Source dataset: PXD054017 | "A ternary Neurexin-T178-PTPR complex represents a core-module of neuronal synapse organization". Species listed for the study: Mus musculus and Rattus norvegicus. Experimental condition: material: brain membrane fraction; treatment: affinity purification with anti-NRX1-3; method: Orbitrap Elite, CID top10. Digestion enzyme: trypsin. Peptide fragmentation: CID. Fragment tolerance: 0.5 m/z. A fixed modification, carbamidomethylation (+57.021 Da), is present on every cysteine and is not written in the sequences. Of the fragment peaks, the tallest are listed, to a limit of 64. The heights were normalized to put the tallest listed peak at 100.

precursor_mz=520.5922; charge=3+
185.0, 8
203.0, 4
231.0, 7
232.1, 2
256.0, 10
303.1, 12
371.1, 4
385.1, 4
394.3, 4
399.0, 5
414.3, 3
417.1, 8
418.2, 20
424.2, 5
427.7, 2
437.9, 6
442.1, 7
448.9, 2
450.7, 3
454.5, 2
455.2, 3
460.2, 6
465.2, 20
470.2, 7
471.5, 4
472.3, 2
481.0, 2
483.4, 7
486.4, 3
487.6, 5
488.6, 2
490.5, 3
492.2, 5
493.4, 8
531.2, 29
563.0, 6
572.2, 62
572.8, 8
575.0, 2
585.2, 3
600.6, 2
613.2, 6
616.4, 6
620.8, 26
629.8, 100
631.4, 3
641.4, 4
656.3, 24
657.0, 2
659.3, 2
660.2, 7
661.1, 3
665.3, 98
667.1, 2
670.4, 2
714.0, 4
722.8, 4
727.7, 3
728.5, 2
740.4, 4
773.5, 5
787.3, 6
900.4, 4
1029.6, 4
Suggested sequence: DS[+27.9949]ADTLRLELDAGR
Estimated confidence: 0.75
Could also be: [+27.9949]-DSADTLRLELDAGR, probability 0.15
The doubt is over which residue is modified.
Interpreted peaks for the first candidate:
a2 203.0
b2 231.0
y3 303.1
b7^2 394.3
b4-18 399.0
b4 417.1
y4 418.2
b8^2 450.7
y8^2 465.2
y5 531.2
y10^2 or b10^2 572.2
b6-18 613.2
y11^2 629.8
b6 631.4
y6 660.2
y6 iso1 661.1
y12^2 665.3
y7 773.5
b7 787.3
b8 900.4